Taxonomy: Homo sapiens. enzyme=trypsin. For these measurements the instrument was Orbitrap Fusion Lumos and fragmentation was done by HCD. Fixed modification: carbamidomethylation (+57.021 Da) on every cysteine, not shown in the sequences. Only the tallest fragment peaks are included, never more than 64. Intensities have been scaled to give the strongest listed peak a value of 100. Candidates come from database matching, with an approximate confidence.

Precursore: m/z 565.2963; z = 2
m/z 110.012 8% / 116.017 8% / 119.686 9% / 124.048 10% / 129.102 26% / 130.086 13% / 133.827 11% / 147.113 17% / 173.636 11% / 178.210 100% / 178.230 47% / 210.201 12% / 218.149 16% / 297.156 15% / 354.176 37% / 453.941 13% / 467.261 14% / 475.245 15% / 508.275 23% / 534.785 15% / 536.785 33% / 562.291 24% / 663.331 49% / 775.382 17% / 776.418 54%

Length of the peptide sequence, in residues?
10 residues.

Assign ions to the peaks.
129.102 → y1-H2O
130.086 → y1-NH3
147.113 → y1
218.149 → y2
354.176 → b2
467.261 → b3
475.245 → y5
562.291 → y6
663.331 → y7
776.418 → y8

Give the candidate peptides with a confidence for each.
(-17.03)-QK(+114.04)LTSEGAAK [99%]